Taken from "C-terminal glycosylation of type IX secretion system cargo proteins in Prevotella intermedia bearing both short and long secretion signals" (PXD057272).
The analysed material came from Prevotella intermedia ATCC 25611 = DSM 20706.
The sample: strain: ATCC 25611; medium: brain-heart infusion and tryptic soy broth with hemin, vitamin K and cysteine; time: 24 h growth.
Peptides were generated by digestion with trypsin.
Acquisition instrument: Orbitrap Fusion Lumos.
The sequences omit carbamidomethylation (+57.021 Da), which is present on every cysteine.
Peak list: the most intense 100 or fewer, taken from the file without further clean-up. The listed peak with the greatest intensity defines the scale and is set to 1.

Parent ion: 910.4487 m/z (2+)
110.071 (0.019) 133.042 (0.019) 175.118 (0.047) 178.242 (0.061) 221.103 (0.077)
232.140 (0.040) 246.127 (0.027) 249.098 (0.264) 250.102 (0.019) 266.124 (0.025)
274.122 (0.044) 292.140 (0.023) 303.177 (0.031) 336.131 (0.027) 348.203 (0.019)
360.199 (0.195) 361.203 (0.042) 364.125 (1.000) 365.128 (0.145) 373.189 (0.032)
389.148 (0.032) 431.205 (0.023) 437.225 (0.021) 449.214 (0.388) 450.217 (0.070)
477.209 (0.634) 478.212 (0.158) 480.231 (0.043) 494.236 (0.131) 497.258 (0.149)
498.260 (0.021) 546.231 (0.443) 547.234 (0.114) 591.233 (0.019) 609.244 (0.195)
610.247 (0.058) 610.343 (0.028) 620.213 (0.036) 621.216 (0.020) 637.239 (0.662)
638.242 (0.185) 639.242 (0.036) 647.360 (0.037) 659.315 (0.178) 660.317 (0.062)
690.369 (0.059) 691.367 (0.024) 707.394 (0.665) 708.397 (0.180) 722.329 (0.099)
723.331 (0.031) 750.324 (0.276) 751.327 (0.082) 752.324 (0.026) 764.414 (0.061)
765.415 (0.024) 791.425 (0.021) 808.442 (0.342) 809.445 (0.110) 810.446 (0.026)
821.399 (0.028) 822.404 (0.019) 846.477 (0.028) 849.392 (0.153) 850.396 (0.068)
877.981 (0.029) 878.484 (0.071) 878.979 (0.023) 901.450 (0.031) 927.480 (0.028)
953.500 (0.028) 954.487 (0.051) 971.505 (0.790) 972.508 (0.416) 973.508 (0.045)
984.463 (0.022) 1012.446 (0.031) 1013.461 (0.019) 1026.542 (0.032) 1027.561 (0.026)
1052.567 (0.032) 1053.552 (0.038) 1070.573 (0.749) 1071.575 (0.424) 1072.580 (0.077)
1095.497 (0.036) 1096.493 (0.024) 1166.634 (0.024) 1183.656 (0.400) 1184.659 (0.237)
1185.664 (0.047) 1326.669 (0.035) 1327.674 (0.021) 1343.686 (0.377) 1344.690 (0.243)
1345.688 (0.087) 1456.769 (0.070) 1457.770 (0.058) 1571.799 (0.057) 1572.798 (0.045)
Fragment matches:
ion	m/z
b3	364.125
y9	971.505
y10	1070.573
y7	707.394
b5	637.239
b4	477.209
y10 isotope	1071.575
y9 isotope	972.508
y11	1183.656
a4	449.214
y12	1343.686
y8	808.442
b6	750.324
b2	249.098
y12 isotope	1344.690
y11 isotope	1184.659
y4	360.199
a5	609.244
b5 isotope	638.242
y7 isotope	708.397
b4 isotope	478.212
b7	849.392
y5	497.258
b3 isotope	365.128
y8 isotope	809.445
a6	722.329
y12 2nd isotope	1345.688
b6 isotope	751.327
y10 2nd isotope	1072.580
a2	221.103
a4 isotope	450.217
y13	1456.769
b7 isotope	850.396
y7-NH3	690.369
y13 isotope	1457.770
a5 isotope	610.247
y14	1571.799
y9-NH3	954.487
y11 2nd isotope	1185.664
y1	175.118
y9 2nd isotope	973.508
y14 isotope	1572.798
int(LC)	274.122
y5-NH3	480.231
y4 isotope	361.203
y2	232.140
y10-NH3	1053.552
b9-H2O	1095.497
b5 2nd isotope	639.242
b5-NH3	620.213
y12-NH3	1326.669
y10-H2O	1052.567
int(CIV)	373.189
int(DLC)	389.148
a6 isotope	723.331
b8	1012.446
p-H2O²⁺	901.450
y3	303.177
y9-H2O	953.500
a7	821.399
y6	610.343
a3	336.131
int(LC-CO)	246.127
b6 2nd isotope	752.324
y8 2nd isotope	810.446
int(HGA)	266.124
y7-NH3 isotope	691.367
b9-H2O isotope	1096.493
y11-NH3	1166.634
a8	984.463
y12-NH3 isotope	1327.674
y5 isotope	498.260
b5-NH3 isotope	621.216
int(PLH)	348.203
a7 isotope	822.404
imm C(cam)	133.042
imm H	110.071
b2 isotope	250.102
Proposed peptides:
1. (pyro)-QHDLCIVYTPLHGAGR | high
Formula: C80H122N24O23S | Calculated mass: 1818.8835 Da | Error: -0.4 ppm | Cleavages seen: 14 of 15 | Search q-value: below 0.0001 | Stretches of unproven order: Q1-H2